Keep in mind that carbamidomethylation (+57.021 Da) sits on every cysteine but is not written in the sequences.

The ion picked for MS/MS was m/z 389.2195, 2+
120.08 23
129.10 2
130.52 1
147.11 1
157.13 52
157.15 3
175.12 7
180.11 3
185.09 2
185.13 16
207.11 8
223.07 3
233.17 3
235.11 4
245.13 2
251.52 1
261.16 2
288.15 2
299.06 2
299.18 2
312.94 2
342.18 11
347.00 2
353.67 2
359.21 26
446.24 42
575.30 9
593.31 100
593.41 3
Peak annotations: 175.12 (y1 +R), 359.21 (y3 +PS), 446.24 (y4 +S), 593.31 (y5 +F), 185.13 (b2 +AL), 245.13 (y2-17), 342.18 (y3-17), 575.30 (y5-18), 288.15 (y5-18^2), 157.13 (a2), 185.09 (int SP), 207.11 (int FS-28), 233.17 (int LF-28), 235.11 (int FS), 261.16 (int LF), 120.08 (immonium F)
Best hit: ALFSPSR - 98%
Chemical formula: C35H56N10O10 | Theoretical neutral mass: 776.4181 Da | Mass error: +8.2 ppm | Cleavages seen: 4 of 6 | Protein's organism: Homo sapiens | Neutral mass: 776.424 Da | Residues the ladder does not order: A1-L2, P5-S6

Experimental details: The sample under study is from Homo sapiens. The enzyme used for digestion was trypsin. The technique used to fragment the peptides was HCD.